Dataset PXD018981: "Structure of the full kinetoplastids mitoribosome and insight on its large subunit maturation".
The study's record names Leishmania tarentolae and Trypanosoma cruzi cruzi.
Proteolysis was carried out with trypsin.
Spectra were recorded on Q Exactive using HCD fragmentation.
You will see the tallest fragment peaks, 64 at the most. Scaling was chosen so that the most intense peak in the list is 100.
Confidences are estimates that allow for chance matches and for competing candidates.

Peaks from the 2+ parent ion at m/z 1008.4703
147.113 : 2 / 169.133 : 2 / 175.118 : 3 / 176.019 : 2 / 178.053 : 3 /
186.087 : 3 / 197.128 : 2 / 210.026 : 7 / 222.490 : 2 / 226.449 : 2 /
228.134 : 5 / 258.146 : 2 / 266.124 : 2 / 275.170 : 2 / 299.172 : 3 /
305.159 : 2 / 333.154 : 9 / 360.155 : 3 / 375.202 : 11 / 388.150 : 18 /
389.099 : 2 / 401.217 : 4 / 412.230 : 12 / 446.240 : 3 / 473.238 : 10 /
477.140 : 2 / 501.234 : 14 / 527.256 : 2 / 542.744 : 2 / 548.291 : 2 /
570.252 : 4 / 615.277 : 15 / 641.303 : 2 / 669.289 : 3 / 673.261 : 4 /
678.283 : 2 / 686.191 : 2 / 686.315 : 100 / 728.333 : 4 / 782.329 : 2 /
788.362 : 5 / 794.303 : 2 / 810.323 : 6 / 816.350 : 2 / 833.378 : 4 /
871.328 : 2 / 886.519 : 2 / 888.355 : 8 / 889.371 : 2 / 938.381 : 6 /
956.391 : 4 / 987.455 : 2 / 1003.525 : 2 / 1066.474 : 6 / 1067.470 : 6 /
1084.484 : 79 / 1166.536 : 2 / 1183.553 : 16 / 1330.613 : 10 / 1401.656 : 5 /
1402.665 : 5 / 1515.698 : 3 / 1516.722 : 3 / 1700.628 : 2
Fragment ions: 147.113 y1 | 275.170 y2 | 412.230 y3 | 527.256 y4 | 641.303 y5 | 728.333 y6 | 888.355 y7 | 1084.484 y9 | 542.744 y9 2+ | 1183.553 y10 | 1330.613 y11 | 1401.656 y12 | 1515.698 y13 | 388.150 b3 | 501.234 b4 | 615.277 b5 | 686.315 b6 | 833.378 b7 | 258.146 y2-NH3 | 871.328 y7-NH3 | 1066.474 y9-H2O | 1166.536 y10-NH3 | 669.289 b6-NH3 | 816.350 b7-NH3 | 360.155 a3 | 473.238 a4 | 169.133 int VP-CO | 186.087 int NA | 197.128 int VP | 228.134 int LN | 266.124 int HQ | 299.172 int LNA | 333.154 int NAF | 375.202 int FLN | 446.240 int FLNA | 477.140 int C[+57.0215]SND | 673.261 int PVC[+57.0215]SND | 1067.470 y9-H2O 13C | 1402.665 y12 13C
Possible peptides:
1) [-17.0265]-QEFLNAFVPVC[+57.0215]SNDHQK: 99%
Mods: cyclisation to pyroglutamate on the N-terminus and carbamidomethylation on C11
Calculated monoisotopic mass: 2014.9207 Da
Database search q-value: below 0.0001
Precursor neutral mass: 2014.926 Da
Order taken from the database: Q1-F3, P9-V10